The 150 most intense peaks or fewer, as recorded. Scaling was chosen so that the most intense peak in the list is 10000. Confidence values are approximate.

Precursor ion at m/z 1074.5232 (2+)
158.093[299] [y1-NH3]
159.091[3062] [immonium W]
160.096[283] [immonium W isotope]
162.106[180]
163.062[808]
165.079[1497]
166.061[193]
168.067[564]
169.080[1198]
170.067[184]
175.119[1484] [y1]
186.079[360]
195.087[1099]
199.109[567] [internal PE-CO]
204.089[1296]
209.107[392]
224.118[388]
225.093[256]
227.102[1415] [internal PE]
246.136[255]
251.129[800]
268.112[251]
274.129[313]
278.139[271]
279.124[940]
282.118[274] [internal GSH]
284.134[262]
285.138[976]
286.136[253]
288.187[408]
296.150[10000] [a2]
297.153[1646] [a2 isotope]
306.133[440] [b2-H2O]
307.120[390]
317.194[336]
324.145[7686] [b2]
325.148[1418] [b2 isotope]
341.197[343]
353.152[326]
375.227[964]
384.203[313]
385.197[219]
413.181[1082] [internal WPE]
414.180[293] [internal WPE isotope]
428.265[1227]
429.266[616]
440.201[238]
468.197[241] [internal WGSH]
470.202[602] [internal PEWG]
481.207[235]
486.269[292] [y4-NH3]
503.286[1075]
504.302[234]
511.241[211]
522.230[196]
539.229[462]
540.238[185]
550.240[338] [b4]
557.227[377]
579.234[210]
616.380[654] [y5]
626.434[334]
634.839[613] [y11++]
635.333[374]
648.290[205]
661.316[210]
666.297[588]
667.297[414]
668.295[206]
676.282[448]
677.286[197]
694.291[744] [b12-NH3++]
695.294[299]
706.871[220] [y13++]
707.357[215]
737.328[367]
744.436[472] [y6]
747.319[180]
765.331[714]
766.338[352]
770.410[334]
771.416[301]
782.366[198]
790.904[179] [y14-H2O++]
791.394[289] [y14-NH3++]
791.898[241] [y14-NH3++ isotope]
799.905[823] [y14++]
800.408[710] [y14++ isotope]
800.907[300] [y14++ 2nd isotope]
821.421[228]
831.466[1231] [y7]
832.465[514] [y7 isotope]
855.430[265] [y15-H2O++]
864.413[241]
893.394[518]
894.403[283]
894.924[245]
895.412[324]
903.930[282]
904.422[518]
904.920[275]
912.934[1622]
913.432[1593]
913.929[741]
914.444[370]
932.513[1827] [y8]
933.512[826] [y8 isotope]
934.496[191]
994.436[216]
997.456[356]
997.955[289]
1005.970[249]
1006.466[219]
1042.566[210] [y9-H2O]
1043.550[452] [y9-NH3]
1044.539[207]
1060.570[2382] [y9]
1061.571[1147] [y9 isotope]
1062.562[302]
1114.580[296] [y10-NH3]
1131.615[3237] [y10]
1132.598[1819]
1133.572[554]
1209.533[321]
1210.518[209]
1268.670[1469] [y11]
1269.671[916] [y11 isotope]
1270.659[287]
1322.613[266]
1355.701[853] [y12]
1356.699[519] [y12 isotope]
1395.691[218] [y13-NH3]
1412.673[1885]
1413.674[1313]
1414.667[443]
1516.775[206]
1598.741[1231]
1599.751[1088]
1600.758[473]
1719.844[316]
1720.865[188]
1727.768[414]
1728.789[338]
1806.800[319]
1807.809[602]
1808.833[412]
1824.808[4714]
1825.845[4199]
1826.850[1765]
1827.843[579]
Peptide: HWPEWGSHAQTSQIQSIR (confident)
Formula: C95H138N30O28 | Theoretical neutral mass: 2147.0297 Da | Intensity explained: 47% | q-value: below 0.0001

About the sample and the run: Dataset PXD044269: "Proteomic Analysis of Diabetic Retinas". Sample source (organism): Mus musculus. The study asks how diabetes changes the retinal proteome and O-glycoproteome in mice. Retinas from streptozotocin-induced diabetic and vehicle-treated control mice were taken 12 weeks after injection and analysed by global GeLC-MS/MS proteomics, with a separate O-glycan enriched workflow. Experimental condition: strain: C57BL/6J; material: retina; extract: global proteome (no glycan enrichment). Peptides were generated by digestion with trypsin. The experiment used LTQ Orbitrap Velos as its mass spectrometer.